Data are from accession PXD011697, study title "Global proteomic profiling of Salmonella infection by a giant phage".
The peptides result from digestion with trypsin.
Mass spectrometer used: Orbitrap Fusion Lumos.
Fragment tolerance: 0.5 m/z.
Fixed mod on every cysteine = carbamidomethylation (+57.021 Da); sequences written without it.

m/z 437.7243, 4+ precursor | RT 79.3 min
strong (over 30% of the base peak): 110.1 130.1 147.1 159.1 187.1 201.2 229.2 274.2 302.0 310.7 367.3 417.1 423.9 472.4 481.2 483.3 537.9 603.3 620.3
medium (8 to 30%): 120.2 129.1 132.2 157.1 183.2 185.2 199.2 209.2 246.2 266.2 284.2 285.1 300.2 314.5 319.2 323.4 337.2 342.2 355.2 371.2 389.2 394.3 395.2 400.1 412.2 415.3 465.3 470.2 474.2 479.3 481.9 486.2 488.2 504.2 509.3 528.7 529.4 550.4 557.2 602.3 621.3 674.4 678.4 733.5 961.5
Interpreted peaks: 147.1 is y1+, 284.2 is y2+, 412.2 is y3+, 483.3 is y4+, 620.3 is y5+, 310.7 is y5++, 733.5 is y6+, 367.3 is y6++, 423.9 is y7++, 961.5 is y8+, 481.2 is y8++, 537.9 is y9++, 187.1 is b2+, 488.2 is b4+, 603.3 is b5+, 674.4 is b6+, 129.1 is y1-H2O+, 130.1 is y1-NH3+, 266.2 is y2-H2O+, 602.3 is y5-H2O+, 355.2 is b3-H2O+, 470.2 is b4-H2O+, 394.3 is y3-H2O+ or b7++, 110.1 is immonium H, 159.1 is immonium W, 621.3 is y5+ M+1
Putative IDs:
#1 VSWDDALDLIHAQHK [0.99]
Modified residues: none; Elemental formula: C78H118N22O24; Monoisotopic mass: 1746.8689 Da; Precursor error: -0.5 ppm; Explained intensity: 54%; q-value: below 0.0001; Stretches of unproven order: V1-S2, W3-D4